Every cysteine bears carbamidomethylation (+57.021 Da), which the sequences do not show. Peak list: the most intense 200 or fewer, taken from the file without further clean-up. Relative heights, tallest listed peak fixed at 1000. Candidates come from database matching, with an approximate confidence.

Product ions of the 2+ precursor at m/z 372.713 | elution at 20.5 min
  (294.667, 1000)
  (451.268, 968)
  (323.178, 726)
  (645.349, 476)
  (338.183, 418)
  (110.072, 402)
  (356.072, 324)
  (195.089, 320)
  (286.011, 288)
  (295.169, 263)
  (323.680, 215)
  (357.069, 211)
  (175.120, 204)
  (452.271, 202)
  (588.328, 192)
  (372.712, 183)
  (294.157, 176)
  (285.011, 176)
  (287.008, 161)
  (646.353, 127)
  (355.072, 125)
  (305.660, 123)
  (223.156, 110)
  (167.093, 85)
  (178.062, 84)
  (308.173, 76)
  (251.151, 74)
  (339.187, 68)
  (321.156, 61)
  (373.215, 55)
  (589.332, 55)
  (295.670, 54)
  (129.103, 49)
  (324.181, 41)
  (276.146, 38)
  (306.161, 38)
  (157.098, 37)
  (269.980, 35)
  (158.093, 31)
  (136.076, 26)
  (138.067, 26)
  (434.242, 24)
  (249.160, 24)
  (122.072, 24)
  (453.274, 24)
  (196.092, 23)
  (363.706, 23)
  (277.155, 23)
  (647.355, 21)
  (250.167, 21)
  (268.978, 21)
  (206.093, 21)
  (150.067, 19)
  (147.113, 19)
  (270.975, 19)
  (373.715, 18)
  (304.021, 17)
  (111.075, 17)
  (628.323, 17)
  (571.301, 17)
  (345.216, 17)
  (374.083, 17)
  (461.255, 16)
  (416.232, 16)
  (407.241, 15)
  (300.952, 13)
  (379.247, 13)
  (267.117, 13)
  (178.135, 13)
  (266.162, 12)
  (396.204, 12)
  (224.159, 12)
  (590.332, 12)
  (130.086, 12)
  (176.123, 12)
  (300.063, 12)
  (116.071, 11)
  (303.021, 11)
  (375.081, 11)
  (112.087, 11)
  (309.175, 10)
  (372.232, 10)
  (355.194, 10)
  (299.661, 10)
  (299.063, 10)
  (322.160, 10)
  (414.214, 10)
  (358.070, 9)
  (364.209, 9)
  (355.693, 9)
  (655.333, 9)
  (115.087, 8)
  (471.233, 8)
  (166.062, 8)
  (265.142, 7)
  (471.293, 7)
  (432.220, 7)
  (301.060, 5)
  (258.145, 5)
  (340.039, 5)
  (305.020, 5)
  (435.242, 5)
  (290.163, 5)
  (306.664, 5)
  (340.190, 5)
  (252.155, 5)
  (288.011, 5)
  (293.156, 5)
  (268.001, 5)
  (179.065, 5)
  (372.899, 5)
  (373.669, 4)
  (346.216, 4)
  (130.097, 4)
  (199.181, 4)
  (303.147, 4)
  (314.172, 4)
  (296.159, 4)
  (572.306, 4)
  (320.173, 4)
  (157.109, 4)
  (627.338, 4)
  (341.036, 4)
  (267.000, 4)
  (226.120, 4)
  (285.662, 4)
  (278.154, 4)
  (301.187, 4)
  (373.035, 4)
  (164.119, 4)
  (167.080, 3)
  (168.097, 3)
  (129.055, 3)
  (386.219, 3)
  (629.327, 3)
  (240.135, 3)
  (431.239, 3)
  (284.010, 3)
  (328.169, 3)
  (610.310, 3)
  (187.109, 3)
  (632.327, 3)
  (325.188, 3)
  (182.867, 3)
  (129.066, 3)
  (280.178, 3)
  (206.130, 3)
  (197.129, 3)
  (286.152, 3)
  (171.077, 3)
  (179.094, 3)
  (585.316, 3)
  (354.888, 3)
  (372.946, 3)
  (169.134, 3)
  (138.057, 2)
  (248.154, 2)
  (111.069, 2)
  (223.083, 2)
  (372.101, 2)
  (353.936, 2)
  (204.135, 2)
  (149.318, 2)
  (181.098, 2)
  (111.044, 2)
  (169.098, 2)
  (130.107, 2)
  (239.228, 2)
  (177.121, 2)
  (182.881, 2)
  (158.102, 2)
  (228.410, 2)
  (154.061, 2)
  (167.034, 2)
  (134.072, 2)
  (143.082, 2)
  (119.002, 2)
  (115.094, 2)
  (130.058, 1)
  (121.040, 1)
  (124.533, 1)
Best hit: VGHIYR (70%); VGHLYR (30%)
Precursor neutral mass: 743.411 Da
Fragment annotation for the leading candidate:
294.667 y4^2
451.268 y3
323.178 y5^2
645.349 y5
338.183 y2
110.072 immonium H
195.089 internal GH
295.169 y4^2 isotope
323.680 y5^2 isotope
175.120 y1
452.271 y3 isotope
588.328 y4
372.712 p^2
294.157 b3
646.353 y5 isotope
223.156 internal HI-CO
167.093 internal GH-CO
308.173 internal GHI
251.151 internal HI
339.187 y2 isotope
321.156 y2-NH3
589.332 y4 isotope
295.670 y4^2 2nd isotope
129.103 a2
324.181 y5^2 2nd isotope
276.146 b3-H2O
157.098 b2
158.093 y1-NH3
136.076 immonium Y
434.242 y3-NH3
249.160 internal IY-CO
453.274 y3 2nd isotope
196.092 internal GH isotope
363.706 p-H2O^2
277.155 internal IY
647.355 y5 2nd isotope
111.075 immonium H isotope
628.323 y5-NH3
571.301 y4-NH3
407.241 b4
379.247 a4
266.162 a3
224.159 internal HI-CO isotope
590.332 y4 2nd isotope
176.123 y1 isotope
112.087 immonium R-NH3
309.175 internal GHI isotope
322.160 y2-NH3 isotope
414.214 internal HIY
364.209 p-H2O^2 isotope
471.233 internal GHIY
435.242 y3-NH3 isotope
340.190 y2 2nd isotope
252.155 internal HI isotope
572.306 y4-NH3 isotope
320.173 y2-H2O
157.109 y1-H2O
168.097 internal GH-CO isotope
629.327 y5-NH3 isotope
286.152 y4-NH3^2
158.102 b2 isotope

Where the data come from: The sample comes from Homo sapiens. The protease here was trypsin. The experiment used HCD for fragmentation.